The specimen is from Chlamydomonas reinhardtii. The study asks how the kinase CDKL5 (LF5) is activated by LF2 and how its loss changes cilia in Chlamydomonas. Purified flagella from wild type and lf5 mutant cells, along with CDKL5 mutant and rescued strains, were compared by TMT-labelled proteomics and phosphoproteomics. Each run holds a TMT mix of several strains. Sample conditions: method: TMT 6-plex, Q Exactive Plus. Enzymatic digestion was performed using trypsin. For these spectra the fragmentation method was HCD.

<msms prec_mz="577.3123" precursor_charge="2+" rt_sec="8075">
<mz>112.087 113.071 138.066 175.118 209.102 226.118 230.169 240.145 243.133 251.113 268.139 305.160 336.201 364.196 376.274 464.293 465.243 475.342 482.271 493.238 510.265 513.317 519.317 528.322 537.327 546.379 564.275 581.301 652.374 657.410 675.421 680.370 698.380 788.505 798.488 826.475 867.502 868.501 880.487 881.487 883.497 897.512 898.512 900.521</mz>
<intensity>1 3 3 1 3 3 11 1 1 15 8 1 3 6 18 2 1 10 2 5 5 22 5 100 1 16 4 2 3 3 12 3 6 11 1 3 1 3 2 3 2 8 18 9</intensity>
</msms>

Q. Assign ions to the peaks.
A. 376.27 = y1 +K[TMT6plex]; 475.34 = y2 +V; 546.38 = y3 +A; 675.42 = y4 +E; 788.51 = y5 +L; 657.41 = y4-H2O; 464.29 = y6-NH3^2; 268.14 = b2-H3PO4; 510.27 = b4-H3PO4; 581.30 = b5-H3PO4; 680.37 = b6-H3PO4; 528.32 = precursor-H3PO4^2; 243.13 = int. LE; 112.09 = imm. R-NH3; 230.17 = whole tag

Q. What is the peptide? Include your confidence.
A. [Acetyl]-S[Phospho]RLEAVK[TMT6plex] (almost certain, 99%)

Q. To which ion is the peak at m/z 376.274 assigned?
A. m/z 376.274 represents y1, namely the last residue (K), charge 1+.